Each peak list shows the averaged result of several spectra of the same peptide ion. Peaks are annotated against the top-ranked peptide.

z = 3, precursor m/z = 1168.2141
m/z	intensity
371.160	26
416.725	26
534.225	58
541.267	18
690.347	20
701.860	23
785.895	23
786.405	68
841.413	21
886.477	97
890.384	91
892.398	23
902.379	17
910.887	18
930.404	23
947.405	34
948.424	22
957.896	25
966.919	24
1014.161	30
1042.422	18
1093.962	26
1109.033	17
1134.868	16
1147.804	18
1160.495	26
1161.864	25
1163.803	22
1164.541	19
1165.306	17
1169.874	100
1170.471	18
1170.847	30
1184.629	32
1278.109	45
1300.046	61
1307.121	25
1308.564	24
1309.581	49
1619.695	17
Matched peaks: y(8) = 886.477, y(11) +ANI = 1184.629, y(13)++ +SM = 701.860, y(15)++ +PA = 785.895, y(25)++ = 1307.121, b(4) = 371.160, b(5) +Y = 534.225, b(8) +QDL = 890.384, b(9) +G = 947.405, y(16)-H2O++ = 841.413, b(9) M+1 = 948.424
Proposed sequence: GGQQYQDLGPENATENTQ[+0.9840]PASMANIPDVDVITK 35%; alternatively GGQQYQDLGPENATEN[+0.9840]TQPASMANIPDVDVITK 25%; alternatively GGQQYQDLGPEN[+0.9840]ATENTQPASMANIPDVDVITK 25%
The fragments leave the site open.

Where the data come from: The material is from Zea mays. For these spectra the fragmentation method was CID.